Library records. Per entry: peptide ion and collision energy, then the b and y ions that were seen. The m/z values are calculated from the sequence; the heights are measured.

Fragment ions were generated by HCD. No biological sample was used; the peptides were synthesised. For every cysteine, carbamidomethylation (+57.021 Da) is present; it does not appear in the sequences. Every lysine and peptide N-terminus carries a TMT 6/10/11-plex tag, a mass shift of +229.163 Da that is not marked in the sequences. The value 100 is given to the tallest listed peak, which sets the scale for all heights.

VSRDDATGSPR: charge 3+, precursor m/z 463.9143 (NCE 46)
175.119 = 100.0% [y_1]; 272.172 = 41.8% [y_2];
286.690 = 25.4% [b_3²⁺]; 329.239 = 61.2% [b_1];
344.203 = 44.8% [b_4²⁺]; 359.204 = 9.0% [y_3];
401.716 = 89.6% [b_5²⁺]; 416.225 = 44.8% [y_4];
416.271 = 22.4% [b_2]; 516.270 = 13.4% [b_8²⁺];
517.273 = 43.3% [y_5]; 588.310 = 62.7% [y_6];
703.337 = 22.4% [y_7]; 818.364 = 13.4% [y_8]

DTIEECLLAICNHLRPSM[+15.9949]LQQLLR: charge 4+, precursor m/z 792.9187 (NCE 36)
175.119 = 15.4% [y_1]; 288.203 = 1.3% [y_2];
345.197 = 7.7% [b_1]; 446.245 = 14.1% [b_2];
503.289 = 1.3% [y_12³⁺]; 529.346 = 2.6% [y_4];
541.303 = 2.6% [y_13³⁺]; 551.308 = 1.3% [y_9²⁺];
559.329 = 53.9% [b_3]; 594.647 = 5.1% [y_14³⁺];
629.358 = 6.4% [y_10²⁺]; 632.342 = 9.0% [y_15³⁺];
656.021 = 10.3% [y_16³⁺]; 657.404 = 2.6% [y_5];
685.900 = 7.7% [y_11²⁺]; 688.371 = 66.7% [b_4];
693.715 = 9.0% [y_17³⁺]; 751.384 = 1.3% [b_17³⁺];
754.430 = 10.3% [y_12²⁺]; 770.488 = 2.6% [y_6];
811.451 = 15.4% [y_13²⁺]; 817.414 = 75.6% [b_5];
891.467 = 48.7% [y_14²⁺]; 917.524 = 2.6% [y_7];
948.009 = 50.0% [y_15²⁺]; 977.445 = 100.0% [b_6];
983.527 = 93.6% [y_16²⁺]; 1004.556 = 2.6% [y_8];
1040.069 = 52.6% [y_17²⁺]; 1090.529 = 61.5% [b_7];
1096.611 = 16.7% [y_18²⁺]; 1101.609 = 7.7% [y_9];
1176.627 = 9.0% [y_19²⁺]; 1203.613 = 11.5% [b_8];
1241.148 = 1.3% [y_20²⁺]; 1274.650 = 12.8% [b_9];
1387.734 = 1.3% [b_10]

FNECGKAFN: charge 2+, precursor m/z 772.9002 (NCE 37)
280.129 = 2.0% [y_2]; 377.239 = 100.0% [b_1];
491.282 = 58.0% [b_2]; 597.821 = 98.0% [b_6²⁺];
620.324 = 65.0% [b_3]; 633.339 = 88.0% [b_7²⁺];
706.873 = 54.0% [b_8²⁺]; 708.424 = 13.0% [y_4];
765.446 = 34.0% [y_5]; 780.355 = 31.0% [b_4];
837.376 = 17.0% [b_5]; 925.476 = 35.0% [y_6];
1054.519 = 14.0% [y_7]; 1168.562 = 33.0% [y_8];
1194.634 = 2.0% [b_6]

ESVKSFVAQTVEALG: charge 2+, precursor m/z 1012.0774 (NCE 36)
189.123 = 5.0% [y_2]; 359.213 = 7.0% [b_1];
446.245 = 3.0% [b_2]; 545.313 = 3.0% [b_3];
618.374 = 45.0% [b_7²⁺]; 653.892 = 40.0% [b_8²⁺];
717.922 = 87.0% [b_9²⁺]; 768.445 = 100.0% [b_10²⁺];
817.980 = 34.0% [b_11²⁺]; 882.501 = 95.0% [b_12²⁺];
902.571 = 6.0% [b_4]; 918.019 = 42.0% [b_13²⁺];
989.603 = 4.0% [b_5]; 1136.672 = 6.0% [b_6];
1235.740 = 12.0% [b_7]; 1306.777 = 6.0% [b_8];
1434.836 = 6.0% [b_9]; 1535.883 = 3.0% [b_10]